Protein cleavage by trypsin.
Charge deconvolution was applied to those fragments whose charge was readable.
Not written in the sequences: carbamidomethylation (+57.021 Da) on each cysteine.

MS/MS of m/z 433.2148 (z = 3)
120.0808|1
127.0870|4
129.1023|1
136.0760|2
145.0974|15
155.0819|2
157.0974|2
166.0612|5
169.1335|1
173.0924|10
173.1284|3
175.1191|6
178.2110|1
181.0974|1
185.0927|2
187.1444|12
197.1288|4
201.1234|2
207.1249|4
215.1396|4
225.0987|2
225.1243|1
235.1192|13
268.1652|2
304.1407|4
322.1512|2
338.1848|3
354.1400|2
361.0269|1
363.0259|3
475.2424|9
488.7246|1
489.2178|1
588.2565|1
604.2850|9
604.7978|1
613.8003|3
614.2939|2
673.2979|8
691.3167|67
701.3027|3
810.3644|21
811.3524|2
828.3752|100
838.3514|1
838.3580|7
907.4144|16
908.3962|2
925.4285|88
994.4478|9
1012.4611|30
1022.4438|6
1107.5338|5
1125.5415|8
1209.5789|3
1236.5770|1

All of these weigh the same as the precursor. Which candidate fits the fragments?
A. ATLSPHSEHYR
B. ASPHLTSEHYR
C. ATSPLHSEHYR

Chosen: A (ATLSPHSEHYR).

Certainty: 99%
Assignments: 136.0760 is Imm-Y; 145.0974 is a2; 155.0819 is b2-H2O; 157.0974 is int SP-CO; 173.0924 is b2; 173.1284 is int LS-CO; 175.1191 is y1; 185.0927 is int SP; 187.1444 is int TL-CO; 197.1288 is int TL-H2O; 201.1234 is int LS; 207.1249 is int PH-CO; 215.1396 is int TL; 225.0987 is int HS; 235.1192 is int PH; 268.1652 is b3-H2O; 304.1407 is int SPH-H2O; 322.1512 is int SPH; 338.1848 is y2; 354.1400 is int HSE; 475.2424 is y3; 588.2565 is int PHSEH; 604.2850 is y4; 604.7978 is y10-H2O²⁺; 613.8003 is y10²⁺; 691.3167 is y5; 810.3644 is y6-H2O; 811.3524 is y6-NH3; 828.3752 is y6; 907.4144 is y7-H2O; 908.3962 is y7-NH3; 925.4285 is y7; 994.4478 is y8-H2O; 1012.4611 is y8; 1107.5338 is y9-H2O; 1125.5415 is y9